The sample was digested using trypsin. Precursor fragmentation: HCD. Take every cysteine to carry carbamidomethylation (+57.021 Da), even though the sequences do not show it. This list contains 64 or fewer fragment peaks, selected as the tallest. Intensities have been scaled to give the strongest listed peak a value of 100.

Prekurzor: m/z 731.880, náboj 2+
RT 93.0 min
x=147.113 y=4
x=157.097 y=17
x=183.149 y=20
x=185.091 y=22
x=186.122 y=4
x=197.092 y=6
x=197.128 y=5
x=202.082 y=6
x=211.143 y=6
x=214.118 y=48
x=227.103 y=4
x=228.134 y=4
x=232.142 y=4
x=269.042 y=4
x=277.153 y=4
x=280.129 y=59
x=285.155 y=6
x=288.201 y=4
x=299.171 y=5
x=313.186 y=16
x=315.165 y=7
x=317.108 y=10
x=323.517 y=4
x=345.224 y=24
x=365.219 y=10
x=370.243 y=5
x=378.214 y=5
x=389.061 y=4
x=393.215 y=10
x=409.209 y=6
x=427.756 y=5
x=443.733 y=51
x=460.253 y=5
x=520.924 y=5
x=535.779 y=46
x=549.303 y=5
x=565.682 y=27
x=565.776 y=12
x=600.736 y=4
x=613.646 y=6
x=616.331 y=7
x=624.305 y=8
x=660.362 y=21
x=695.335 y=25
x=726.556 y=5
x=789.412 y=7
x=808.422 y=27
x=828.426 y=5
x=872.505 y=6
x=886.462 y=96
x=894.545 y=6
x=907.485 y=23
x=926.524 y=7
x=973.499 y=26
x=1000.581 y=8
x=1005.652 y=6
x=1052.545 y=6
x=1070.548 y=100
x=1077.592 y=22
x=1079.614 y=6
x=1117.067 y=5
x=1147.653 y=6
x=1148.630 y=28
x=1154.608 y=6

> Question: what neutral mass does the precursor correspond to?
1461.745 Da, calculated as (m/z − 1.00728) × 2.

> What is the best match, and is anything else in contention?
1) [-17.0265]-QAPLPSPESLDLGR, probability 0.99

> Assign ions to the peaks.
232.142 y2 +GR, 345.224 y3 +L, 460.253 y4 +D, 660.362 y6 +SL, 789.412 y7 +E, 886.462 y8 +P, 443.733 y8^2, 973.499 y9 +S, 1070.548 y10 +P, 535.779 y10^2, 280.129 b3 +[-17.0265]-QAP, 393.215 b4 +L, 1052.545 y10-18, 365.219 a4, 157.097 internal-PS-28, 183.149 internal-PL-28, 185.091 internal-PS, 211.143 internal-PL, 227.103 internal-PE

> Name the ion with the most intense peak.
The annotation at m/z 1070.548 is y10, which stands for the last 10 residues (PSPESLDLGR), charge 1+.

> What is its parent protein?
Nuclear factor of activated T-cells, cytoplasmic 3 (NFATC3, Q12968), residues 1058 to 1071.

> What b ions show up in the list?
b3 and b4.